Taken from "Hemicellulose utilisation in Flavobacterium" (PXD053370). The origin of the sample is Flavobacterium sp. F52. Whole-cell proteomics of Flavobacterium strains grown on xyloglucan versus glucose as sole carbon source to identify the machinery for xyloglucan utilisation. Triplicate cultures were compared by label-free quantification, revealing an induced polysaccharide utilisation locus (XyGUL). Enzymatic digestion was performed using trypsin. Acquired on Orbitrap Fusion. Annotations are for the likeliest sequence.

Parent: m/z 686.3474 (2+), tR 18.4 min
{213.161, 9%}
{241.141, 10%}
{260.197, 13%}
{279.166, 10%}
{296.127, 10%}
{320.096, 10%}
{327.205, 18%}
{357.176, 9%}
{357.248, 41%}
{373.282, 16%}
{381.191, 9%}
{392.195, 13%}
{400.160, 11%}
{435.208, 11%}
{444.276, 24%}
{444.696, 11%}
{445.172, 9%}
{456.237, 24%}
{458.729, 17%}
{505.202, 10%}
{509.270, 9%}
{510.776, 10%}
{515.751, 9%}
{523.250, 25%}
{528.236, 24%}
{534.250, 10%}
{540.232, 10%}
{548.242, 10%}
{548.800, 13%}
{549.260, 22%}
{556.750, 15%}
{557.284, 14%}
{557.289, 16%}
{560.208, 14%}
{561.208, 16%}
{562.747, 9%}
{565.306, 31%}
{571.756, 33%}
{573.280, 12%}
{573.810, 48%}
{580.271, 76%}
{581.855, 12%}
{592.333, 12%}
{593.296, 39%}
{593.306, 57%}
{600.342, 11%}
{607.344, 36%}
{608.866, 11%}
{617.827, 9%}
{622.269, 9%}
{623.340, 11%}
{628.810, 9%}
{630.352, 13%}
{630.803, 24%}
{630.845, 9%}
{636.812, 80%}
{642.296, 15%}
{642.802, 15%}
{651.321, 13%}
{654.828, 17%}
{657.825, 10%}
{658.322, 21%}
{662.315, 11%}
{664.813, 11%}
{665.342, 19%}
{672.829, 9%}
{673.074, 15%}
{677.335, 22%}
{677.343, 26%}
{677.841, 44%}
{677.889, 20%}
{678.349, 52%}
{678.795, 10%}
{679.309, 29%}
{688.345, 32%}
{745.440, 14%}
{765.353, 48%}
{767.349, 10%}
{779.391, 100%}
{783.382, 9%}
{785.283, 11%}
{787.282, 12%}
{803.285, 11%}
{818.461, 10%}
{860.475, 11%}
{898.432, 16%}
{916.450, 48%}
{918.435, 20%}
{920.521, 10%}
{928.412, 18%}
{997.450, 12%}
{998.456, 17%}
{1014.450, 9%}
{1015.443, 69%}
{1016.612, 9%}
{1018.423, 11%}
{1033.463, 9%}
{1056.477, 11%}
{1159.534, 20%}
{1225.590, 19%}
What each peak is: y2 +LK at 260.197, y3 +P at 357.248, y4 +S at 444.276, y5 +Y at 607.344, y7 +GD at 779.391, y8 +H at 916.450, y8(2+) at 458.729, y9(2+) +E at 523.250, y10 +N at 1159.534, y10(2+) at 580.271, y11(2+) +L at 636.812, b2 +VL at 213.161, b3 +N at 327.205, b5 +EH at 593.306, b7 +GD at 765.353, b8 +Y at 928.412, b9 +S at 1015.443, b10(2+) +P at 556.750, b11 +L at 1225.590, y7-H2O(2+) at 381.191, y8-H2O at 898.432, y10-NH3(2+) at 571.756, b10-NH3(2+) at 548.242, a5 at 565.306, precursor-H2O(2+) at 677.343, precursor-NH3(2+) at 677.841, int(LNE) at 357.176, precursor-NH3(2+) M+1 at 678.349
Candidates:
1) VLNEHGDYSPLK | confident, 99%
Modified residues: none | Calculated monoisotopic mass: 1370.6830 Da | Precursor mass error: -2.0 ppm | Share of listed intensity explained: 49% | Bond coverage: 10 of 11 | Measured neutral mass: 1370.680 Da